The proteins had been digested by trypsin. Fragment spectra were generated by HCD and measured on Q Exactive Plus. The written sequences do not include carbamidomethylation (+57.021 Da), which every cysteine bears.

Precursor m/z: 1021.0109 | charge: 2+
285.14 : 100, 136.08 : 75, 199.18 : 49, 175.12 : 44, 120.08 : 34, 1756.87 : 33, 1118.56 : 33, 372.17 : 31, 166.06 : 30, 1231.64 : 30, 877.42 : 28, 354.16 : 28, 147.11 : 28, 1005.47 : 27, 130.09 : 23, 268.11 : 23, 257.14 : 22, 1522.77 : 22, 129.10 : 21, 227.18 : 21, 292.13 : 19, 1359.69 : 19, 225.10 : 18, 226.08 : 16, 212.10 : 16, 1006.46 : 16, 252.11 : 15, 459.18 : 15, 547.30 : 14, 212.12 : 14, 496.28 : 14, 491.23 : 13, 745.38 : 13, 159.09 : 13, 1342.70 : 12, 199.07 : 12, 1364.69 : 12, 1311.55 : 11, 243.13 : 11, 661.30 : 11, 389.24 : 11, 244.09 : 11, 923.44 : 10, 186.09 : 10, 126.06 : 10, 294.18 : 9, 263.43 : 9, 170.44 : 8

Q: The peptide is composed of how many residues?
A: 17 residues.

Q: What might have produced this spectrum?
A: FHSFYQLLQGGSEQMLR (confidence 99%)

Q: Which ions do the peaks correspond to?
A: b2 (285.14), immonium Y (136.08), LL-CO internal (199.18), y1 (175.12), immonium F (120.08), y15 (1756.87), y10 (1118.56), b3 (372.17), y11 (1231.64), y8 (877.42), b3-H2O (354.16), y9 (1005.47), a2 (257.14), y13 (1522.77), LL internal (227.18), YQ internal (292.13), HS internal (225.10), y4 (547.30), b7 (923.44), QG internal (186.09)

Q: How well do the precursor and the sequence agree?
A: +9.1 ppm, based on a calculated m/z of 1021.0016.

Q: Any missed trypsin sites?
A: There are none.

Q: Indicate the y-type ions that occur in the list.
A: y1, y4, y8, y9, y10, y11, y13 and y15.